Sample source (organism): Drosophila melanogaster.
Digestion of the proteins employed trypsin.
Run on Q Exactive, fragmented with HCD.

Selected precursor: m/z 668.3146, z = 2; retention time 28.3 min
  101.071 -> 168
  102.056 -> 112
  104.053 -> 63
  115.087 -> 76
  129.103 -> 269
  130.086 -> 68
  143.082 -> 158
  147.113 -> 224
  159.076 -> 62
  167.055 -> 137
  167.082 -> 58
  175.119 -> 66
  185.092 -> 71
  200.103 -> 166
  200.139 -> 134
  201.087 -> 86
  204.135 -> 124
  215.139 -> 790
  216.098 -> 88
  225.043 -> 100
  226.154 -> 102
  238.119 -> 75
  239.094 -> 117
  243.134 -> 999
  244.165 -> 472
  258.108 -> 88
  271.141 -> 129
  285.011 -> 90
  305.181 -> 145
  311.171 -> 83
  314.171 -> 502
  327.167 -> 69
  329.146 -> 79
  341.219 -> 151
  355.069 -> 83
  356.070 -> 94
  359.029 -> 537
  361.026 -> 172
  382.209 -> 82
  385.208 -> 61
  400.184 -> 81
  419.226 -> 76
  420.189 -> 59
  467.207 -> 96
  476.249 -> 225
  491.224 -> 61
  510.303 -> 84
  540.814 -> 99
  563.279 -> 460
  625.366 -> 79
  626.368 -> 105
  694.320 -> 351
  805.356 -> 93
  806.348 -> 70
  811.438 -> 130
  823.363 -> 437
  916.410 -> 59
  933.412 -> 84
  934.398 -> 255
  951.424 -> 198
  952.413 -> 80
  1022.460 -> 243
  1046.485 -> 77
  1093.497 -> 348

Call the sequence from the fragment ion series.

Precursor neutral mass is 1334.615 Da (m/z 668.3146, charge state 2+).

Here is the y series, read from the C-terminus and starting from water plus a proton (19.018):
y1 147.113: +128.095 = K
y2 204.135: +57.022 = G
y3 305.181: +101.046 = T
y4 419.226: +114.045 = N
y5 476.249: +57.023 = G
y6 563.279: +87.030 = S
y7 694.320: +131.041 = M
y8 823.363: +129.043 = E
y9 951.424: +128.061 = Q
y10 1022.460: +71.036 = A
y11 1093.497: +71.037 = A
Last y -> MH+ (whole peptide): 242.12 = a gap, perhaps E + L/I, or K + N

Reading from the N-terminal end, the b series starts at a proton (1.007):
b2 243.134: +242.127 = a gap, perhaps E + L/I, or K + N
b3 314.171: +71.037 = A
b4 385.208: +71.037 = A

Combined: [gap 242.127]AAQEMSGNTGK. These steps give only the mass of each gap.

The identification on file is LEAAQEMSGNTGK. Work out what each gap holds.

The gap of 242.127 is LE, calculated 242.127.
The peptide's calculated mass is 1334.614 Da.

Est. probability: 0.99
Peak identities: y1 (147.113), y2 (204.135), y3 (305.181), y4 (419.226), y5 (476.249), y6 (563.279), y7 (694.320), y8 (823.363), y9 (951.424), y10 (1022.460), y11 (1093.497), b2 (243.134), b3 (314.171), b4 (385.208), y1-H2O (129.103), y1-NH3 (130.086), y8-H2O (805.356), y9-H2O (933.412), y9-NH3 (934.398), y9-H2O++ (467.207), a2 (215.139), int AA-CO (115.087), int AA (143.082), int TG (159.076), int AQ (200.103), int EA (201.087), int NT (216.098), int QE (258.108), int AAQ (271.141), int AQE (329.146), int EAAQ (400.184), immonium Q (101.071), immonium E (102.056), immonium M (104.053)